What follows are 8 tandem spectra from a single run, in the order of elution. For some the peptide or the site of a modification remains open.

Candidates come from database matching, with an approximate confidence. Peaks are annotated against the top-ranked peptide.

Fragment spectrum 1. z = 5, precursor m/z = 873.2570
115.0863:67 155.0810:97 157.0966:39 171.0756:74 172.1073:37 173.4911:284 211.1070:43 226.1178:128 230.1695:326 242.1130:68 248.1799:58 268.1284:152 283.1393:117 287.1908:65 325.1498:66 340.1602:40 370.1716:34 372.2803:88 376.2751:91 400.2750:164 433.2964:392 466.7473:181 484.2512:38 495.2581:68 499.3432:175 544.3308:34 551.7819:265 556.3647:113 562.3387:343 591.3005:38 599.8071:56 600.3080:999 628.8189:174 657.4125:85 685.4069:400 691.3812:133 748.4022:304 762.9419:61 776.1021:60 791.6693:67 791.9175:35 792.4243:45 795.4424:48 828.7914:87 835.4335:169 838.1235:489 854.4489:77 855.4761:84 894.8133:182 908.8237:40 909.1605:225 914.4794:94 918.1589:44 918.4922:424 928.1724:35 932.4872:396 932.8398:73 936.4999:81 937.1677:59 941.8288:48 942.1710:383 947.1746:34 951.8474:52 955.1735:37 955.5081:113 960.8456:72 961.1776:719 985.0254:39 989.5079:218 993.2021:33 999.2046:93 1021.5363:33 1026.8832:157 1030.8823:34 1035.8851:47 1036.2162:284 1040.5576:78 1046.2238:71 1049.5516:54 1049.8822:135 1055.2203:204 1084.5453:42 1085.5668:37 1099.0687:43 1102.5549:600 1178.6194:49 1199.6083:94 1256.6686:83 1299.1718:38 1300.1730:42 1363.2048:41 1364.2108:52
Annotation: 376.2751 = y1 +K[+229.1629], 433.2964 = y2 +G, 562.3387 = y3 +E, 691.3812 = y4 +E, 748.4022 = y5 +G, 835.4335 = y6 +S, 932.4872 = y7 +P, 466.7473 = y7^2, 989.5079 = y8 +G, 495.2581 = y8^2, 1102.5549 = y9 +P[+15.9949], 551.7819 = y9^2, 1199.6083 = y10 +P, 600.3080 = y10^2, 628.8189 = y11^2 +G, 287.1908 = b1 +[+229.1629]-G, 400.2750 = b2 +L, 499.3432 = b3 +V, 556.3647 = b4 +G, 685.4069 = b5 +E, 855.4761 = b7 +P[+15.9949]G, 762.9419 = b12^2, 985.0254 = b17^2, 776.1021 = b18^3 +K[+229.1629], 838.1235 = b20^3 +GE, 894.8133 = b22^3 +P[+15.9949]G, 918.4922 = b23^3 +A, 942.1710 = b24^3 +A, 961.1776 = b25^3 +G, 1036.2162 = b27^3 +PQ, 1055.2203 = b28^3 +G, 544.3308 = y3-H2O, 914.4794 = y7-H2O, 1084.5453 = y9-H2O, 591.3005 = y10-H2O^2, 372.2803 = a2, 657.4125 = a5, 155.0810 = int GP, 157.0966 = int VG, 171.0756 = int P[+15.9949]G, 211.1070 = int PP[+15.9949], 226.1178 = int PQ, 242.1130 = int P[+15.9949]GA, 268.1284 = int P[+15.9949]GP, 283.1393 = int GPQ, 325.1498 = int GPP[+15.9949]G, 340.1602 = int GPQG, 370.1716 = int P[+15.9949]GAAG, 230.1695 = cleaved tag
Suggested sequence: [+229.1629]-GLVGEP[+15.9949]GPAGSK[+229.1629]GESGNK[+229.1629]GEP[+15.9949]GAAGPQGPP[+15.9949]GPSGEEGK[+229.1629]
Confidence: fair, 70%
Alternative assignments: something unlisted - speculative, 30%
Neutral mass: 4361.249 Da

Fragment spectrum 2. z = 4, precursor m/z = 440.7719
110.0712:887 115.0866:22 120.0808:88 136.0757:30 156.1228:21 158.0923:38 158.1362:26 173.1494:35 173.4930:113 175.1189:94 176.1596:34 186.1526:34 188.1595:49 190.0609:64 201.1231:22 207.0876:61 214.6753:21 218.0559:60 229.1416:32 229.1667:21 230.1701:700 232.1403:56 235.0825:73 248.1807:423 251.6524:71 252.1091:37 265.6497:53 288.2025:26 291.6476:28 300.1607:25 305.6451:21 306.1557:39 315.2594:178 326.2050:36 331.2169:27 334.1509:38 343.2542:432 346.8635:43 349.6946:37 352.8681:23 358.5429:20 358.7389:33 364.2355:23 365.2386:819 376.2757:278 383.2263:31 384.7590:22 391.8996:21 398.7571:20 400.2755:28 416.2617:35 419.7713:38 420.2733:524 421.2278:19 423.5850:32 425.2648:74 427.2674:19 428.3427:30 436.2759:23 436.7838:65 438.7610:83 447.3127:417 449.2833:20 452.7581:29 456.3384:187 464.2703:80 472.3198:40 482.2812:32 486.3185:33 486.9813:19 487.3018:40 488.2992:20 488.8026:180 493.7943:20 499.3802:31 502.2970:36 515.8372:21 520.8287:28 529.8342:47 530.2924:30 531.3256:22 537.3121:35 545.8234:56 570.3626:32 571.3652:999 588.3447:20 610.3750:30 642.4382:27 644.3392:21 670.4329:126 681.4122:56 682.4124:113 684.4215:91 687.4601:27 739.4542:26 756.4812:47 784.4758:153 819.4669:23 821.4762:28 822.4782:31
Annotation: 175.1189 = y1 +R, 416.2617 = y4 +AAV, 487.3018 = y5 +A, 588.3447 = y6 +T, 358.7389 = b2^2 +[+229.1629]-K[+229.1629]E, 436.7838 = b4^2 +VG, 486.3185 = b5^2 +V, 529.8342 = b6^2 +S, 158.0923 = y1-NH3, 464.2703 = y10-NH3^2, 520.8287 = b6-H2O^2, 784.4758 = b12-NH3^2, 230.1701 = cleaved tag
Suggested sequence: [+229.1629]-K[+229.1629]EVGVSITAAAVR as its M+1 isotope
Confidence: tentative, 45%
Alternative assignments: [+229.1629]-LLDSPSTTIRAK[+229.1629] - speculative, 5%; something unlisted - tentative, 50%
The fragments do not clearly separate these candidates.
Neutral mass: 1759.058 Da (M+1 peak)

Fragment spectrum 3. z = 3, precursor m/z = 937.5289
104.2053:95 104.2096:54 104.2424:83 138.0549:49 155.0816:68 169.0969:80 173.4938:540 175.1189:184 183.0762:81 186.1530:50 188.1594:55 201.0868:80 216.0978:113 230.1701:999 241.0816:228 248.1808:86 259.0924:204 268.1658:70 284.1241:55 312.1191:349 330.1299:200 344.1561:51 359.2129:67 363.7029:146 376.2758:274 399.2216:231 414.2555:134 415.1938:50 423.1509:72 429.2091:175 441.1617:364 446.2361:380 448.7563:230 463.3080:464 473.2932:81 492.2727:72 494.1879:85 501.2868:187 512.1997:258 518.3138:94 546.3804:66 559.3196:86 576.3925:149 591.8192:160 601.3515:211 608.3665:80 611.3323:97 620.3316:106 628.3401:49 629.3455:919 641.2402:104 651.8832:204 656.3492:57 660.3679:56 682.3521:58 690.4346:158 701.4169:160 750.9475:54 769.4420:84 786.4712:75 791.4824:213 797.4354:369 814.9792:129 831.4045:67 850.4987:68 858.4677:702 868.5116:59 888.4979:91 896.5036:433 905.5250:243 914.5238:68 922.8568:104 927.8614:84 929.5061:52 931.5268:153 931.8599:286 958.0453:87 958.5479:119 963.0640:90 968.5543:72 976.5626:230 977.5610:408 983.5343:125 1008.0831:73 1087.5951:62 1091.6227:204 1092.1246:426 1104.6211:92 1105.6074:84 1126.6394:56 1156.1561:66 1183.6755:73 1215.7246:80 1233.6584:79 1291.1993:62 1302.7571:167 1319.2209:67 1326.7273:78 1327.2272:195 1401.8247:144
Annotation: 175.1189 = y1 +R, 446.2361 = y4 +PSS, 559.3196 = y5 +L, 660.3679 = y6 +T, 858.4677 = y8 +PT, 1215.7246 = y9 +K[+229.1629], 608.3665 = y9^2, 1302.7571 = y10 +S, 651.8832 = y10^2, 1401.8247 = y11 +V, 701.4169 = y11^2, 750.9475 = y12^2 +V, 786.4712 = y13^2 +A, 814.9792 = y14^2 +G, 850.4987 = y15^2 +A, 914.5238 = y16^2 +Q, 958.0453 = y17^2 +S, 1091.6227 = y20^2 +PAV, 414.2555 = b2 +[+229.1629]-PS, 501.2868 = b3 +S, 629.3455 = b4 +Q, 797.4354 = b6 +PA, 896.5036 = b7 +V, 983.5343 = b8 +S, 1126.6394 = b19^2, 429.2091 = y4-NH3, 905.5250 = y16-H2O^2, 611.3323 = b4-H2O, 968.5543 = b16-NH3^2, 473.2932 = a3, 601.3515 = a4, 769.4420 = a6, 868.5116 = a7, 931.5268 = prec-H2O^3, 931.8599 = prec-NH3^3, 268.1658 = int PAV, 344.1561 = int SQAG, 399.2216 = int TLPS, 230.1701 = cleaved tag, 958.5479 = y17^2 13C, 1092.1246 = y20^2 13C
Suggested sequence: [+229.1629]-PSSQPAVSQAGAVVSK[+229.1629]PTTLPSSR
Confidence: firm, 99%
PTMs: a TMT 6/10/11-plex tag on the N-terminus and a TMT 6/10/11-plex tag on K16
Calculated monoisotopic mass: 2809.5704 Da
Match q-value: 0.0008
Neutral mass: 2809.565 Da
Termini: one end was not made by the enzyme
Order not fixed by the main ion series: P1-S2, P5-A6, P17-T18, P21-S23

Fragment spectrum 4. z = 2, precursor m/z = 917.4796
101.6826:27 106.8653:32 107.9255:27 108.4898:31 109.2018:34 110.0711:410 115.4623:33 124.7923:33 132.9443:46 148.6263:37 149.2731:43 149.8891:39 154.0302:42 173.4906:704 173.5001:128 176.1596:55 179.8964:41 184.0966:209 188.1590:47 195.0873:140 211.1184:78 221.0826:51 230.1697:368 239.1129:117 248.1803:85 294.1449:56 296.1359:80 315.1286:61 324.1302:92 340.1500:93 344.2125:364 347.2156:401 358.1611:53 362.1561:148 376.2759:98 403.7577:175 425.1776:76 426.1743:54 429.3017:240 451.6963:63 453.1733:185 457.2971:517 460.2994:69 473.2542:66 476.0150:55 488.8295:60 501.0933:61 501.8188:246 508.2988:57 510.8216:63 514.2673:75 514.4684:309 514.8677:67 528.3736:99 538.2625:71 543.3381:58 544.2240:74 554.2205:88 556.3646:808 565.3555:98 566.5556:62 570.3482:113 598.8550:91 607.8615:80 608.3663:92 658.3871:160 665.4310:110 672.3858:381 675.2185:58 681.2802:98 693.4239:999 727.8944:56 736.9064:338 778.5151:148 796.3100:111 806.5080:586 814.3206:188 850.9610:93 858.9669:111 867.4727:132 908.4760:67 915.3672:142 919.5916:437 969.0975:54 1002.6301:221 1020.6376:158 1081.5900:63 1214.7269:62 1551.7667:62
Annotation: 362.1561 = y2 +K[+100.0160]D, 814.3206 = y6, 915.3672 = y7 +T, 344.2125 = b1 +[+229.1629]-N, 457.2971 = b2 +L, 556.3646 = b3 +V, 693.4239 = b4 +H, 806.5080 = b5 +I, 919.5916 = b6 +I, 460.2994 = b6^2, 1020.6376 = b7 +T, 510.8216 = b7^2, 1214.7269 = b9 +HG, 607.8615 = b9^2, 672.3858 = b10^2 +E, 736.9064 = b11^2 +E, 850.9610 = b12^2 +K[+100.0160], 796.3100 = y6-H2O, 1002.6301 = b7-H2O, 501.8188 = b7-H2O^2, 570.3482 = b8-H2O^2, 598.8550 = b9-H2O^2, 727.8944 = b11-H2O^2, 429.3017 = a2, 528.3736 = a3, 665.4310 = a4, 778.5151 = a5, 908.4760 = prec-H2O^2, 195.0873 = int HG, 211.1184 = int TH-CO, 239.1129 = int TH, 296.1359 = int THG, 324.1302 = int HGE, 340.1500 = int EK[+100.0160]-H2O, 358.1611 = int EK[+100.0160], 425.1776 = int THGE, 453.1733 = int HGEE, 544.2240 = int GEEK[+100.0160], 110.0711 = imm H, 230.1697 = cleaved tag, 608.3663 = b9^2 13C
Suggested sequence: [+229.1629]-NLVHIITHGEEK[+100.0160]D
Confidence: good, 90%
PTMs: a TMT 6/10/11-plex tag on the N-terminus and succinylation on K12
Calculated monoisotopic mass: 1832.9471 Da
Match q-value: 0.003
Neutral mass: 1832.945 Da
Order not fixed by the main ion series: H8-G9

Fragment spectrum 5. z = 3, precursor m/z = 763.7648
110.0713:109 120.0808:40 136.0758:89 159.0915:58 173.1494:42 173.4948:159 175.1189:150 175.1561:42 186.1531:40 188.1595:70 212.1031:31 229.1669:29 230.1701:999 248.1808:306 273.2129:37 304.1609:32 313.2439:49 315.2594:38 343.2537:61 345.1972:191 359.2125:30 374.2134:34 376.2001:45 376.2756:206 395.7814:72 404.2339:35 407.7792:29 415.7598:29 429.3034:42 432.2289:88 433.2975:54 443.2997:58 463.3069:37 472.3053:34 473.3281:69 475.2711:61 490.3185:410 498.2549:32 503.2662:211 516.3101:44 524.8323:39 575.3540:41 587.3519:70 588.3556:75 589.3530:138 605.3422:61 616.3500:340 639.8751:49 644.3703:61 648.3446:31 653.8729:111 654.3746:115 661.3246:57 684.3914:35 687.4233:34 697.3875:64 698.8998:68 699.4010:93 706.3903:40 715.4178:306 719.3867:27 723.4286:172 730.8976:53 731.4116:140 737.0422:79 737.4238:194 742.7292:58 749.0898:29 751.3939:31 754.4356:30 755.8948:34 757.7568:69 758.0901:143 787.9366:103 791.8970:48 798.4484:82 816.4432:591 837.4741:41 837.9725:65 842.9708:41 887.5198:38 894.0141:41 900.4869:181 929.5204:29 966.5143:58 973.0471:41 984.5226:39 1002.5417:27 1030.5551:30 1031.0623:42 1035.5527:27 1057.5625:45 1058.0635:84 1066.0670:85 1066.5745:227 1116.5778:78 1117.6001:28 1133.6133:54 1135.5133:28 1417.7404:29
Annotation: 376.2756 = y1 +K[+229.1629], 433.2975 = y2 +G, 490.3185 = y3 +G, 605.3422 = y4 +D, 719.3867 = y5 +N, 816.4432 = y6 +P, 587.3519 = y7^2 +K[+229.1629], 644.3703 = y8^2 +N, 787.9366 = y10^2 +TW, 837.4741 = y11^2 +V, 894.0141 = y12^2 +L, 973.0471 = y14^2 +SA, 345.1972 = b1 +[+229.1629]-D, 432.2289 = b2 +S, 503.2662 = b3 +A, 616.3500 = b4 +L, 715.4178 = b5 +V, 1002.5417 = b7 +TW, 1116.5778 = b8 +N, 737.4238 = b9^2 +K[+229.1629], 842.9708 = b11^2 +PN, 900.4869 = b12^2 +D, 472.3053 = y3-H2O, 798.4484 = b6-H2O, 404.2339 = a2, 475.2711 = a3, 588.3556 = a4, 687.4233 = a5, 757.7568 = prec-H2O^3, 758.0901 = prec-NH3^3, 212.1031 = int PN, 684.3914 = int K[+229.1629]PND, 159.0915 = imm W, 230.1701 = cleaved tag, 837.9725 = y11^2 13C
Suggested sequence: [+229.1629]-DSALVTWNK[+229.1629]PNDGGK[+229.1629]
Confidence: firm, 99%
PTMs: a TMT 6/10/11-plex tag on the N-terminus, a TMT 6/10/11-plex tag on K9 and a TMT 6/10/11-plex tag on K15
Calculated monoisotopic mass: 2288.2733 Da
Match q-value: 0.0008
Neutral mass: 2288.273 Da
Order not fixed by the main ion series: T6-W7

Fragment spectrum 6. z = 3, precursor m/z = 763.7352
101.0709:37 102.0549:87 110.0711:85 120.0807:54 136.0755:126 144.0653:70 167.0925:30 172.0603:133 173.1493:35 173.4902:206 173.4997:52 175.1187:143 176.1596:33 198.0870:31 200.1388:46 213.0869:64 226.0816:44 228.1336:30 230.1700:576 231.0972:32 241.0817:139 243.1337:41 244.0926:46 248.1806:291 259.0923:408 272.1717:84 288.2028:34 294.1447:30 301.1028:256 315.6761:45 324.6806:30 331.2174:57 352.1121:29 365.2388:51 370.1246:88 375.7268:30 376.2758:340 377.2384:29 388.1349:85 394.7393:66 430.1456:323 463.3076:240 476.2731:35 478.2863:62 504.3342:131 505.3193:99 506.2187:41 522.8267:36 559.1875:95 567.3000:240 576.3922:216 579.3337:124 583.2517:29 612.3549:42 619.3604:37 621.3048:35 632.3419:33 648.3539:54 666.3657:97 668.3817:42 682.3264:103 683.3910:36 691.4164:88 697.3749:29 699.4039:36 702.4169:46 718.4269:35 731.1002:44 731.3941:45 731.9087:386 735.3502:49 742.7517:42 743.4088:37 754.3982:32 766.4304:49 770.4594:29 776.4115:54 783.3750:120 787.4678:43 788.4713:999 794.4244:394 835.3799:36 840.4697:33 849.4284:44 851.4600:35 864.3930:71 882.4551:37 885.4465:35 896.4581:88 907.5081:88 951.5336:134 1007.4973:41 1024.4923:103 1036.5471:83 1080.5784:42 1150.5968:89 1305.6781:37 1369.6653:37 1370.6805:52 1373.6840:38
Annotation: 175.1187 = y1 +R, 272.1717 = y2 +P, 567.3000 = y5 +GHT, 682.3264 = y6 +N[+0.9840], 783.3750 = y7 +T, 896.4581 = y8 +L, 331.2174 = b1 +[+229.1629]-T, 478.2863 = b2 +F, 579.3337 = b3 +T, 666.3657 = b4 +S, 794.4244 = b5 +Q, 907.5081 = b6 +I, 1036.5471 = b7 +E, 1150.5968 = b8 +N, 1007.4973 = y9-NH3, 648.3539 = b4-H2O, 776.4115 = b5-H2O, 766.4304 = a5, 101.0709 = imm Q, 102.0549 = imm E, 110.0711 = imm H, 120.0807 = imm F, 230.1700 = cleaved tag
Suggested sequence: [+229.1629]-TFTSQIENIQLTN[+0.9840]GHTPR as its M+2 isotope
Confidence: good, 90%
PTMs: a TMT 6/10/11-plex tag on the N-terminus and deamidation on N13
Calculated monoisotopic mass: 2286.1807 Da
Neutral mass: 2288.184 Da (M+2 peak)
Order not fixed by the main ion series: I9-Q10, G14-T16

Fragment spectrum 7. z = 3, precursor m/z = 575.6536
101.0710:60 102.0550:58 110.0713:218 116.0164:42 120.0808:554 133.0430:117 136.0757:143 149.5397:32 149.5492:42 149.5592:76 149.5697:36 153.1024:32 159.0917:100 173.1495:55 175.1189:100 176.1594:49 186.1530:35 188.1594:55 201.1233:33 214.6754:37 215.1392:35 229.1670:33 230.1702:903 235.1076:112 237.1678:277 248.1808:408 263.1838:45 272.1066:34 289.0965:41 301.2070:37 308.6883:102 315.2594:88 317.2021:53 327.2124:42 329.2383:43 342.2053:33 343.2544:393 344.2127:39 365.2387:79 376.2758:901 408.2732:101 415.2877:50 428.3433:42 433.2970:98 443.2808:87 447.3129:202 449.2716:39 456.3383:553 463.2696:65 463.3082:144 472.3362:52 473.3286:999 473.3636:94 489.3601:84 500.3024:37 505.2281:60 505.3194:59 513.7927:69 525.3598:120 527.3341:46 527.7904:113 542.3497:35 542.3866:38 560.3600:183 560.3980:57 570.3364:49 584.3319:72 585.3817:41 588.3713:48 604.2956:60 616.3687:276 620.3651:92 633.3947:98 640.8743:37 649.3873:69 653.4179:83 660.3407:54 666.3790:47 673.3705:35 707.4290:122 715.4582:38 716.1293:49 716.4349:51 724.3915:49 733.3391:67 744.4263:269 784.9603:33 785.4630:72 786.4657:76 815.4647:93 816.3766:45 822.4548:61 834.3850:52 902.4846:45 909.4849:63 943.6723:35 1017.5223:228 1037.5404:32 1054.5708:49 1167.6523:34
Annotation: 376.2758 = y1 +K[+229.1629], 473.3286 = y2 +P, 237.1678 = y2^2, 560.3600 = y3 +S, 707.4290 = y4 +F, 822.4548 = y5 +D, 909.4849 = y6 +S, 343.2544 = b1 +[+229.1629]-L, 456.3383 = b2 +I, 616.3687 = b3 +C[+57.0215], 744.4263 = b4 +Q, 815.4647 = b5 +A, 1017.5223 = b7 +SD, 542.3497 = y3-H2O, 315.2594 = a1, 428.3433 = a2, 588.3713 = a3, 716.4349 = a4, 235.1076 = int FS, 289.0965 = int C[+57.0215]Q, 101.0710 = imm Q, 120.0808 = imm F, 133.0430 = imm C(cam), 230.1702 = cleaved tag
Suggested sequence: [+229.1629]-LIC[+57.0215]QASDFSPK[+229.1629] as its M+1 isotope
Confidence: firm, 99%
PTMs: a TMT 6/10/11-plex tag on the N-terminus, carbamidomethylation on C3 and a TMT 6/10/11-plex tag on K11
Calculated monoisotopic mass: 1722.9380 Da
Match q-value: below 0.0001
Neutral mass: 1723.939 Da (M+1 peak)
Order not fixed by the main ion series: none

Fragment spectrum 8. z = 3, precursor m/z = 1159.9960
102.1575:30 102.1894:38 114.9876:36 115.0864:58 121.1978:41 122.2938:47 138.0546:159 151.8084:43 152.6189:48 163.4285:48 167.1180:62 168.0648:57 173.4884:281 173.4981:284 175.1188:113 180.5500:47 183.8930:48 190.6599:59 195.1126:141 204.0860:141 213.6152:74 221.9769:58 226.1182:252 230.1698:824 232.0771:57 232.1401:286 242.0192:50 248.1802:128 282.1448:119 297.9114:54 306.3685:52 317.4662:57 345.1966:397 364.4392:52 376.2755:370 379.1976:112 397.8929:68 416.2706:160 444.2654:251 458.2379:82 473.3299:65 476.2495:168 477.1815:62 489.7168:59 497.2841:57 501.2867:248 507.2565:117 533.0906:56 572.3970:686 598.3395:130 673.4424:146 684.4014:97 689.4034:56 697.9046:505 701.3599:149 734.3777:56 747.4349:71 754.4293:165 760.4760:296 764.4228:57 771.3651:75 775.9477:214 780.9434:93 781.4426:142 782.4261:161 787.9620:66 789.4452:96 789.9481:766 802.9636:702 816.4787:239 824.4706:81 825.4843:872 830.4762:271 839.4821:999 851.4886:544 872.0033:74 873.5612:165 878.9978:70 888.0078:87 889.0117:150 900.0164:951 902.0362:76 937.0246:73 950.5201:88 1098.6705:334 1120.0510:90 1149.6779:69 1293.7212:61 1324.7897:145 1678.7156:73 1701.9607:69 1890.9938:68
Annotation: 376.2755 = y1 +K[+229.1629], 572.3970 = y3 +PV, 673.4424 = y4 +T, 760.4760 = y5 +S, 873.5612 = y6 +I, 1098.6705 = y8 +PQ, 802.9636 = y13^2, 1701.9607 = y14 +P, 851.4886 = y14^2, 900.0164 = y15^2 +P, 345.1966 = b1 +[+229.1629]-D, 444.2654 = b2 +V, 501.2867 = b3 +G, 598.3395 = b4 +P, 782.4261 = b6 +PS, 950.5201 = b8 +PA, 697.9046 = b10^2 +SK[+229.1629], 789.9481 = b12^2 +PS, 839.4821 = b13^2 +V, 888.0078 = b14^2 +P, 780.9434 = b12-H2O^2, 830.4762 = b13-H2O^2, 878.9978 = b14-H2O^2, 416.2706 = a2, 754.4293 = a6, 167.1180 = int PP-CO, 195.1126 = int PP, 226.1182 = int PQ, 282.1448 = int PPS, 379.1976 = int PPSP, 476.2495 = int PPPPS, 507.2565 = int PPSPQ, 230.1698 = cleaved tag, 781.4426 = b12-H2O^2 13C
Suggested sequence: [+229.1629]-DVGPPSPASK[+229.1629]PSVPPPPSPQPQISTPVK[+229.1629] as its M+2 isotope
Confidence: firm, 99%
PTMs: a TMT 6/10/11-plex tag on the N-terminus, a TMT 6/10/11-plex tag on K10 and a TMT 6/10/11-plex tag on K28
Calculated monoisotopic mass: 3474.9695 Da
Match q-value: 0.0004
Neutral mass: 3476.966 Da (M+2 peak)
Order not fixed by the main ion series: P5-S6, P7-A8, S9-K10, P11-S12, P16-Q20, P21-Q22, P26-V27

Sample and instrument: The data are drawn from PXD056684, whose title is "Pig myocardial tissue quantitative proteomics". Organism(s): Sus scrofa domesticus. Conditions of this sample: strain: Large White; material: myocardial tissue. The enzyme used for digestion was trypsin. Instrument: Orbitrap Fusion (fragmentation by HCD).